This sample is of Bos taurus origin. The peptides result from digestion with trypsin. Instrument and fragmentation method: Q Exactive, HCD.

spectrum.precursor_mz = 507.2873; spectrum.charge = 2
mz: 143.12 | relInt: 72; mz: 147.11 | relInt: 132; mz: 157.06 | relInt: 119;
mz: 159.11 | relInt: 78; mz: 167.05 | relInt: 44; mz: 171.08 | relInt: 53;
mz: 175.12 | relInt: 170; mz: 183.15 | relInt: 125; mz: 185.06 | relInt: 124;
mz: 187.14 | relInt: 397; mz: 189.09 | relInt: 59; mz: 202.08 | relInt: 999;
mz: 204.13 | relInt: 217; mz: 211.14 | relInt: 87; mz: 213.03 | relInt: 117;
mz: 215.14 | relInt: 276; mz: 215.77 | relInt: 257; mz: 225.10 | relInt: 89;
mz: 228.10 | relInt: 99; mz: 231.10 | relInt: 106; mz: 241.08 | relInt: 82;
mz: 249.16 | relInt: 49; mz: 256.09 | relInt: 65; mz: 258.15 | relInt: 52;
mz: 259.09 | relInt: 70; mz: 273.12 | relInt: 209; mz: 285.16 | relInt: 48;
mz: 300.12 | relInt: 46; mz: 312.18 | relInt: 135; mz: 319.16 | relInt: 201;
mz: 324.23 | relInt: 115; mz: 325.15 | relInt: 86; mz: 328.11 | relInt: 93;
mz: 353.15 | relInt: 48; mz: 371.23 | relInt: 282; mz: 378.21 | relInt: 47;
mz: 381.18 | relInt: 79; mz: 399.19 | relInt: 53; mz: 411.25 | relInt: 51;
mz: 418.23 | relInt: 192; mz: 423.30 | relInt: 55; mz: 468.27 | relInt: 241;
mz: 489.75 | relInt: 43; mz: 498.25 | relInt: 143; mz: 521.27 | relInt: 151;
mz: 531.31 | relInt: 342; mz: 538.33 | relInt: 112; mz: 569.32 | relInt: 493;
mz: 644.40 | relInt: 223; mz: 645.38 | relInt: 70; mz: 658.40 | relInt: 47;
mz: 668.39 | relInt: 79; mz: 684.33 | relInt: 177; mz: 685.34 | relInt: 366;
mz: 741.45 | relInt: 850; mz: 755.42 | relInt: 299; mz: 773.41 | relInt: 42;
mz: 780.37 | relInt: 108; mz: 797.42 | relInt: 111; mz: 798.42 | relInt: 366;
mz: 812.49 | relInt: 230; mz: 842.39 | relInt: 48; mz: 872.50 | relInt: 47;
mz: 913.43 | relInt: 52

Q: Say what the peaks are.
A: 147.11 is y1, 185.06 is b2-NH3, 202.08 is b2, 204.13 is y2, 256.09 is b3-NH3, 273.12 is b3, 319.16 is y3, 324.23 is internal PIL, 353.15 is b4-NH3, 371.23 is y7^2+, 418.23 is y4, 423.30 is internal PILV, 531.31 is y5, 538.33 is internal PILVD, 644.40 is y6, 741.45 is y7, 812.49 is y8

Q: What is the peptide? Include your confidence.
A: SNAPILVDGK
Reliability: 99%